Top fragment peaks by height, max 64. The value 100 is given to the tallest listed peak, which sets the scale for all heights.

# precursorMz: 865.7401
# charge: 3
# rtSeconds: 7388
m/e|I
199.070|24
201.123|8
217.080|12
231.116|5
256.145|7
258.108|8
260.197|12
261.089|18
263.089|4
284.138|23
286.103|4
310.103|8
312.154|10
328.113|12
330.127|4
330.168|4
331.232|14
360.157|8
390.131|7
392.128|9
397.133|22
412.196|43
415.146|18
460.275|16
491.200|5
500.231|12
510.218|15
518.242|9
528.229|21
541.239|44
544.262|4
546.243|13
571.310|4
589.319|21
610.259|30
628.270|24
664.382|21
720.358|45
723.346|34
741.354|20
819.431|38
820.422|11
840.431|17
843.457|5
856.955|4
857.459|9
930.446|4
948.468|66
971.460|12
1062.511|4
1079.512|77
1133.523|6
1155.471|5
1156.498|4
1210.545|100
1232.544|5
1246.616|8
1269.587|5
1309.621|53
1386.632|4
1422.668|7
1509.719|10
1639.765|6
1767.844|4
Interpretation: ESESLPWQESLVMMEVMEEALK
ID confidence: 99%
Alternatives: n/a
Mods: none
Elemental formula: C112H179N25O39S3
Theoretical neutral mass: 2594.1954 Da
Error: +1.2 ppm
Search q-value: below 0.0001
Protein match: D-xylose 1-dehydrogenase (NADP(+), D-xylono-1,5-lactone-forming) (SMACR_02411, A0A8S8ZI70)
Measured neutral mass: 2594.198 Da
What each peak is: b2-H2O 199.070, internal SL 201.123, b2 217.080, internal VM 231.116, internal PW-CO 256.145, internal QE 258.108, y2 260.197, internal ME 261.089, internal MM 263.089, internal PW 284.138, internal ESL-H2O 312.154, b3-H2O 328.113, internal EEA 330.127, internal ESL 330.168, y3 331.232, internal MEV 360.157, internal MEE 390.131, internal MME 392.128, internal PWQ 412.196, b4-H2O 415.146, y4 460.275, internal VMME 491.200, a5 518.242, b5-H2O 528.229, internal PWQE 541.239, b5 546.243, y5-H2O 571.310, y5 589.319, internal PWQES 628.270, y6 720.358, internal PWQESL 741.354, y7 819.431, y8-H2O 930.446, y8 948.468, y9 1079.512, b10-NH3 1156.498, y10 1210.545, b11-NH3 1269.587, y11 1309.621, y13 1509.719

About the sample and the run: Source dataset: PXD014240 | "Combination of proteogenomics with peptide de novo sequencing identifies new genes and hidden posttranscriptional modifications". The sample was obtained from Sordaria macrospora. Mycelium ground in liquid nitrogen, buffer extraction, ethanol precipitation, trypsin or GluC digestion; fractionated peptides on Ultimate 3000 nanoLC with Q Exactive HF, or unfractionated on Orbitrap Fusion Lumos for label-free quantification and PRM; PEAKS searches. Experimental condition: strain: R19027 (wild type); genotype: wild type; genome: PRJNA391581; material: mycelium; time: 7 days; medium: BMM liquid medium; method: trypsin digestion, pH 8. Cleaved with trypsin.